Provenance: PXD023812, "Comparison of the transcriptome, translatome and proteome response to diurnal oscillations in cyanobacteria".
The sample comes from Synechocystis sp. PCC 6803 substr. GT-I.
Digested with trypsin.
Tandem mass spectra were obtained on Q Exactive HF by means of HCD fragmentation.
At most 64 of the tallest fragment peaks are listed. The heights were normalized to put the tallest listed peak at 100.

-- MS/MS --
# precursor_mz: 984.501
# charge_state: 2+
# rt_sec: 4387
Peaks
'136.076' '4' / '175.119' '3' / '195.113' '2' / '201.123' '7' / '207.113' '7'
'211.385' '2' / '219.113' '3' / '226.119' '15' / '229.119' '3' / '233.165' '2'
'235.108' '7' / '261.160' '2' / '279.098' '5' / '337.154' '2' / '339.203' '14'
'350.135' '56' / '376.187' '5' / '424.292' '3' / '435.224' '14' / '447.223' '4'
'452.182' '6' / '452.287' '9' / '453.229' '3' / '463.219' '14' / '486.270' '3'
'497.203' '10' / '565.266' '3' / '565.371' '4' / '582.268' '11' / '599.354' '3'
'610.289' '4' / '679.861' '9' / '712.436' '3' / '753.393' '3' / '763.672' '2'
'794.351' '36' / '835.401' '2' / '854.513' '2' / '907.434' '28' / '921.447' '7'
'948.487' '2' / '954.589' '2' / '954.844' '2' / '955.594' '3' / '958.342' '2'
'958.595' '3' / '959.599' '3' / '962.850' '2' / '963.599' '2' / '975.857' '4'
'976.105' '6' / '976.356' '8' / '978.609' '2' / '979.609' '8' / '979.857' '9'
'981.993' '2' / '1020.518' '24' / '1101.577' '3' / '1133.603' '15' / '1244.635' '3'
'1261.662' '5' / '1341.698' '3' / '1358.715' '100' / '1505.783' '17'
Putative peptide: AYDIFPQLILPDEFMR
Confidence in the match: 0.99
Explained intensity: 79%
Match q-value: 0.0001
From protein: Ribonucleoside-diphosphate reductase subunit alpha (nrdA, P74240)
Order not fixed by the main ion series: A1-Y2, P11-D12, F14-M15
Labelled peaks:
175.119  y1
453.229  y3
582.268  y4
794.351  y6
907.434  y7
1020.518  y8
1133.603  y9
1261.662  y10
1358.715  y11
679.861  y11²⁺
1505.783  y12
753.393  y12²⁺
235.108  b2
350.135  b3
463.219  b4
610.289  b5
835.401  b7
948.487  b8
1244.635  y10-NH3
1341.698  y11-NH3
207.113  a2
435.224  a4
201.123  internal-DI-CO
226.119  internal-PQ
229.119  internal-DI
233.165  internal-IF-CO
261.160  internal-IF
279.098  internal-YD
339.203  internal-PQL
376.187  internal-DIF
452.287  internal-PQLI
486.270  internal-IFPQ
565.371  internal-PQLIL
136.076  immonium Y